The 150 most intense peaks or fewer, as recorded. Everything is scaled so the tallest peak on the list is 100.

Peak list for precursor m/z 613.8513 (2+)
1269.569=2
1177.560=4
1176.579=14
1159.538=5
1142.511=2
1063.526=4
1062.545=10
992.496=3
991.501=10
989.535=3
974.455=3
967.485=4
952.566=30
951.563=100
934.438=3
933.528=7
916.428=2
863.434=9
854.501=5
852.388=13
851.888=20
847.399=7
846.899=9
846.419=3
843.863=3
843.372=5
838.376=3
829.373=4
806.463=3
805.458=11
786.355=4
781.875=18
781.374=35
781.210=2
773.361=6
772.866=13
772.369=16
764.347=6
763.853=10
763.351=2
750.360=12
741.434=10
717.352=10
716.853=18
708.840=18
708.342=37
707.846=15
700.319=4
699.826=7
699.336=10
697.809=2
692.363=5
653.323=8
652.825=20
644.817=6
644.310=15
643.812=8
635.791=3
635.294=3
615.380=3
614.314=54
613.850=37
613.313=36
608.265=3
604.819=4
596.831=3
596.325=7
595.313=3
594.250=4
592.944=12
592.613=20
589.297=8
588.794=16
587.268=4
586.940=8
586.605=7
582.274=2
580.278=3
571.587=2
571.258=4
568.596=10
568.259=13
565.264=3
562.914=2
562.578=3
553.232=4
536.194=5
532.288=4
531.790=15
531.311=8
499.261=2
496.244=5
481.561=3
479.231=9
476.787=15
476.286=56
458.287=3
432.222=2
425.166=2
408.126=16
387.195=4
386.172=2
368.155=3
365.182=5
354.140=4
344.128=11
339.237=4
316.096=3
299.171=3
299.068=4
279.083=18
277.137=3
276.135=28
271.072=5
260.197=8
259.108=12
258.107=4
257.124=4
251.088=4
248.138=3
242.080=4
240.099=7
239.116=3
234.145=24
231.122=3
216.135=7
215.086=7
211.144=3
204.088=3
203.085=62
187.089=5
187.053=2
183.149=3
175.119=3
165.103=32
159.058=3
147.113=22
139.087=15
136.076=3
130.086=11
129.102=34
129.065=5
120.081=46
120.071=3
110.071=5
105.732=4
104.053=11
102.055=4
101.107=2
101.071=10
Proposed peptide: FQPLKHSELK
ID confidence: 0.99
PTMs: none
Theoretical neutral mass: 1225.6819 Da
Intensity explained: 30%
Cleavages seen: 3 of 9
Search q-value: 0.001
From protein: Protein MMP0546 (MMP0546, Q6LZS7)
Order not fixed by the main ion series: F1-Q2, P3-E8
Explained peaks: y1 = 147.113 | y2 = 260.197 | y8 = 951.563 | y8 2+ = 476.286 | b2 = 276.135 | y1-H2O = 129.102 | y1-NH3 = 130.086 | y9-H2O 2+ = 531.311 | b2-NH3 = 259.108 | b5-NH3 2+ = 299.171 | b9-H2O 2+ = 531.790 | a2 = 248.138 | p 2+ = 613.850 | int. PLK = 339.237 | int. HSE = 354.140 | Q immonium = 101.071 | K immonium = 101.107 | E immonium = 102.055 | H immonium = 110.071 | F immonium = 120.081 | b2 isotope = 277.137 | y8 2+ isotope = 476.787 | b9-H2O 2+ isotope = 532.288 | y8 isotope = 952.566
Another precursor seems to contribute: M[Oxidation]MEQQNAQIRDNMSK [z=3] - y2 = 234.145 | b2 = 279.083 | b3 = 408.126 | y4 = 479.231 | y6 = 750.360 | y8 = 991.501 | y10 = 1176.579

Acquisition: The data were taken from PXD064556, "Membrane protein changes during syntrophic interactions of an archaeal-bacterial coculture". Species in the dataset: Nitratidesulfovibrio vulgaris str. Hildenborough and Methanococcus maripaludis S2. The sample: treatment: monoculture; material: whole cells; medium: CCMA medium, anaerobic, 37 °C; time: stationary phase. Protease for the digest: trypsin. The instrument was Orbitrap Exploris 480, and the fragmentation method was HCD.